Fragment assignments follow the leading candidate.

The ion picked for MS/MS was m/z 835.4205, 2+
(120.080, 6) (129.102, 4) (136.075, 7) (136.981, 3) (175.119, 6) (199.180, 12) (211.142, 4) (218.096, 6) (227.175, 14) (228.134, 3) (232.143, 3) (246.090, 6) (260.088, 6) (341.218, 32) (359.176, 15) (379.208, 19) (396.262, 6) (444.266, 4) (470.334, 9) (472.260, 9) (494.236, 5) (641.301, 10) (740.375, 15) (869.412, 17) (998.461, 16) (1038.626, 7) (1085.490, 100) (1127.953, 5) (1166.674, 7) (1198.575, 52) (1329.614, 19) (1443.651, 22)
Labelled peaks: 175.119 (y1 +R) | 232.143 (y2 +G) | 379.208 (y3 +F) | 494.236 (y4 +D) | 641.301 (y5 +F) | 740.375 (y6 +V) | 869.412 (y7 +E) | 998.461 (y8 +E) | 1085.490 (y9 +S) | 1198.575 (y10 +L) | 1329.614 (y11 +M) | 1443.651 (y12 +N) | 227.175 (b2 +LL) | 341.218 (b3 +N) | 472.260 (b4 +M) | 199.180 (a2) | 444.266 (a4) | 218.096 (int(NM-CO)) | 228.134 (int(LN)) | 246.090 (int(NM)) | 359.176 (int(LNM)) | 120.080 (imm F)
Candidate: LLNMLSEEVFDFGR
How sure: 99%
Elemental formula: C75H116N18O23S; Monoisotopic mass: 1668.8181 Da; Error: +5.0 ppm; Share of listed intensity explained: 87%; Cleavages seen: 12 of 13; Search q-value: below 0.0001; From protein: Exportin 1, putative (TGME49_249530, S8G0P0); Species: Toxoplasma gondii; Neutral mass: 1668.826 Da

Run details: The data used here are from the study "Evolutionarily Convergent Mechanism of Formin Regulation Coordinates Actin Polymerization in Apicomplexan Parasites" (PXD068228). The analysed material came from Toxoplasma gondii ME49. Bead-bound proteins boiled in reducing buffer, partly separated on 12% Bis-Tris gel, Coomassie-stained, excised, reduced, alkylated, trypsin-digested in gel; 2 h C18 nanoLC on Orbitrap Eclipse, data-dependent HCD MS2. Sample conditions: strain: ME49; extract: in-gel tryptic digest. For digestion, trypsin was used. Spectra were acquired on Orbitrap Eclipse.